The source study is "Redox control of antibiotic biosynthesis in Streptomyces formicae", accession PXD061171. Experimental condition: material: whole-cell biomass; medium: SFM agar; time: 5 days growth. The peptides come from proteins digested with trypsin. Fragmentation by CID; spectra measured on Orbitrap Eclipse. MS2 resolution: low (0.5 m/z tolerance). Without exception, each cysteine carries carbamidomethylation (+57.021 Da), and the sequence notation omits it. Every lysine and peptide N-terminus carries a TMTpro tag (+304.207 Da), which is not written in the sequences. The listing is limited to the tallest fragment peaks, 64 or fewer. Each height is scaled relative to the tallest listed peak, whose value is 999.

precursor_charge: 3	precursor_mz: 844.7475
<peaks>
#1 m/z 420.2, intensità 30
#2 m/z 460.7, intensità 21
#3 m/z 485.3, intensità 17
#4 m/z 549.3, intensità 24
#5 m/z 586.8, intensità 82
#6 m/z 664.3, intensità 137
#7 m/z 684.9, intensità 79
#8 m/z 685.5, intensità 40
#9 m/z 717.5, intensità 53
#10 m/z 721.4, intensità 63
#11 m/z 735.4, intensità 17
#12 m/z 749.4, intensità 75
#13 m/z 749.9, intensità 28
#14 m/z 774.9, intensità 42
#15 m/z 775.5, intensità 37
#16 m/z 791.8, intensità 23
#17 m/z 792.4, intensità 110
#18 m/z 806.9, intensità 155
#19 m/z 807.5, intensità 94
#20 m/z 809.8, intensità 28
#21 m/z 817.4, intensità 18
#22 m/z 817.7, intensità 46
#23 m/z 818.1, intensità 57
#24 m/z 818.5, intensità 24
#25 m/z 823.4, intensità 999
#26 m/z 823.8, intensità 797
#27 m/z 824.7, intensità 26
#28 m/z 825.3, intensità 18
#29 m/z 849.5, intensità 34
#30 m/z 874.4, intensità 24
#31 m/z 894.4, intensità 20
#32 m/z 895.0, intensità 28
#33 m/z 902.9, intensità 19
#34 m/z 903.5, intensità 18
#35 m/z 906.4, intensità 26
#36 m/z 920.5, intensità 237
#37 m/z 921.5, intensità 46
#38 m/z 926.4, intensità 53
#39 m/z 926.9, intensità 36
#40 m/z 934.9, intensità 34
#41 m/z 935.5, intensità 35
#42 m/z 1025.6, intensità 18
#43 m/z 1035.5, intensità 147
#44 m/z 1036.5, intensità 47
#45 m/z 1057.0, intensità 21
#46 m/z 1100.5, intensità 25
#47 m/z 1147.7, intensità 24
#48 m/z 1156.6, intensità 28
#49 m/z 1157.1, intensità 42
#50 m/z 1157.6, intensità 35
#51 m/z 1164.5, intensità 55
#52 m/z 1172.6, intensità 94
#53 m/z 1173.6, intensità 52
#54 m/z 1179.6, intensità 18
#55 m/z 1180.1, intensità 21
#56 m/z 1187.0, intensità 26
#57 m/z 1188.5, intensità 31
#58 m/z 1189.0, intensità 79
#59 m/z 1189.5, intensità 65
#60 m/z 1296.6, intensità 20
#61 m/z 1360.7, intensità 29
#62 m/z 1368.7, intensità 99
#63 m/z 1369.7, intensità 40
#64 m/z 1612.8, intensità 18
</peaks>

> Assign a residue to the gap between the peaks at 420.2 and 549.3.
Gap of 129.1 observed, consistent with residue mass 129.0 for glutamate (E).

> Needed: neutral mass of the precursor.
2531.221 Da. Working: subtract the proton mass 1.00728 from the m/z, then multiply by 3.

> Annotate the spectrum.
721.4 -> y7 | 849.5 -> y8 +Q | 1035.5 -> y9 +W | 1172.6 -> y10 +H | 586.8 -> y10(2+) | 1368.7 -> y12 +PV | 684.9 -> y12(2+) | 1612.8 -> y14 +PM[+15.9949] | 806.9 -> y14(2+) | 1057.0 -> y18(2+) | 420.2 -> b1 +D | 549.3 -> b2 +E | 792.4 -> b4 +DQ | 920.5 -> b5 +Q | 1164.5 -> b7 +PM[+15.9949] | 1360.7 -> b9 +PV | 906.4 -> b12(2+) +HWQ | 664.3 -> b3 or y6 | 921.5 -> b5 iso1 | 1036.5 -> y9 iso1 | 1173.6 -> y10 iso1 | 1369.7 -> y12 iso1

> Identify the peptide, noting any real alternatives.
#1 DEDQQPM[+15.9949]PVHWQGFSLAAR: 99%

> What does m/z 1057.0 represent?
m/z 1057.0 = y18(2+); the last 18 residues (EDQQPMPVHWQGFSLAAR), charge 2+.

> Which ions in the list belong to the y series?
y7, y8, y9, y10, y12, y14 and y18.